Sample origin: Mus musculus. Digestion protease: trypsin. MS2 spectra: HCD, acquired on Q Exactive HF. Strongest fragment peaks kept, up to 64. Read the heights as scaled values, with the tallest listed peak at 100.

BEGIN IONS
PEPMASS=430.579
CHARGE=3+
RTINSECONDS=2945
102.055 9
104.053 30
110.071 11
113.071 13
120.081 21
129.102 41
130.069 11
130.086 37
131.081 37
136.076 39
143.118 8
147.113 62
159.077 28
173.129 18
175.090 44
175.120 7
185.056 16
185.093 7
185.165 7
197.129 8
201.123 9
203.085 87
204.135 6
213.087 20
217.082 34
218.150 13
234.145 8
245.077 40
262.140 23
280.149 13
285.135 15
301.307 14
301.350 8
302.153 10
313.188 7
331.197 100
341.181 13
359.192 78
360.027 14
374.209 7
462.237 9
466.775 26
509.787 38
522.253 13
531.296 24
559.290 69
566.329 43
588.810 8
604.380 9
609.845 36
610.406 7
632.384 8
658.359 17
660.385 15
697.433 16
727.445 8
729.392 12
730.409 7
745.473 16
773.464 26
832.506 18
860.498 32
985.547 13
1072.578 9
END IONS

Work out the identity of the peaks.
y1 +K 147.113
y2 +D 262.140
y3 +P 359.192
y4 +Y 522.253
y9^2 509.787
y10^2 +L 566.329
y11^2 +S 609.845
b2 +AS 159.077
y1-18 129.102
y1-17 130.086
y3-18 341.181
a2 131.081
imm(Y) 136.076

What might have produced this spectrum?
{"ASLLRAGVYPDK": "99%"}
Further peaks fit a co-eluting peptide: MAVPMPSK, 2+, precursor 430.72. Ions: b2 203.085, y2 234.145, b3 302.153, y3 331.197, y4 462.237, y5 559.290, y6 658.359, y7 729.392